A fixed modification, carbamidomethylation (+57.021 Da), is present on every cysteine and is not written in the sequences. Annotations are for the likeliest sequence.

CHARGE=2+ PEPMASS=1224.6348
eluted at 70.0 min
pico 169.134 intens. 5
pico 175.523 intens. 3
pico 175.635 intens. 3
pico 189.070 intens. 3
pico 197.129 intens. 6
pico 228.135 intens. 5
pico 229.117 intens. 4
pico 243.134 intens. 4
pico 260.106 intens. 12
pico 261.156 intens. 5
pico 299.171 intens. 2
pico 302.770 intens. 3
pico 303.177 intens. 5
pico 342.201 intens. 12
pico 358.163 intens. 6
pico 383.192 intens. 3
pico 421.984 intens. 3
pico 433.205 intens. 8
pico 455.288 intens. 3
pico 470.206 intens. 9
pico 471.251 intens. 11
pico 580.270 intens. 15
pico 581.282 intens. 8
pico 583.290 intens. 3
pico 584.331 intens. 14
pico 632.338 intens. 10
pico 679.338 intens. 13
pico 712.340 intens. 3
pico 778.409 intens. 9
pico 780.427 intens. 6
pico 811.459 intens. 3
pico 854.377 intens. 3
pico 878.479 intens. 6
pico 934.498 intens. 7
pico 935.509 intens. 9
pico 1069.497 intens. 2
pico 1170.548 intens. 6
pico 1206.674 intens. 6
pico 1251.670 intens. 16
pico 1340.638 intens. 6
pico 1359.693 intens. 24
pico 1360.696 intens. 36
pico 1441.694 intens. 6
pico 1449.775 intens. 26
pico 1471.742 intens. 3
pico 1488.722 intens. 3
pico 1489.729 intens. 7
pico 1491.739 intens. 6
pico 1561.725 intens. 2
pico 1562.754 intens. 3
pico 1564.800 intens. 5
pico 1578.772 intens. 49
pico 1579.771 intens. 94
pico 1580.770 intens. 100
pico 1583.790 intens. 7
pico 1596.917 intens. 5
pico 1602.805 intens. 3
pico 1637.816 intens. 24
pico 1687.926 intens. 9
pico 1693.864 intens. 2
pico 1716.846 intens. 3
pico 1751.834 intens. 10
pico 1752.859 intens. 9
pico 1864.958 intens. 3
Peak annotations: 261.16 [y2]; 342.20 [b3]; 455.29 [b4]; 584.33 [b5]; 712.34 [y12-H2O++]; 811.46 [b7]; 854.38 [y6]; 1069.50 [y8]; 1170.55 [y9]; 1340.64 [y11]; 1441.69 [y12]; 1449.78 [b14-NH3]; 1637.82 [y14]; 1751.83 [y15]; 1864.96 [y16]
Likeliest peptide: IIDLEINPVTGLTSKWDYENK, 99%
Molecular formula: C111H174N26O36 | Monoisotopic mass: 2447.2584 Da | Precursor mass error: -1.4 ppm | Matched intensity: 18% | Bond coverage: 11 of 20 | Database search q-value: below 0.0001 | Neutral mass: 2447.255 Da | Order taken from the database: I1-D3, P8-V9, G11-L12, S14-K15, W16-E19, N20-K21

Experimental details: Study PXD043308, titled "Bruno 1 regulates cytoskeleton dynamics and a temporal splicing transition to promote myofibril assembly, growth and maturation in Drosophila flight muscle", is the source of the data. In terms of species, the sample is from Drosophila melanogaster. Sample details: material: flight muscle. Digestion protease: trypsin. Peptides were fragmented with HCD and the spectra were recorded on Q Exactive HF.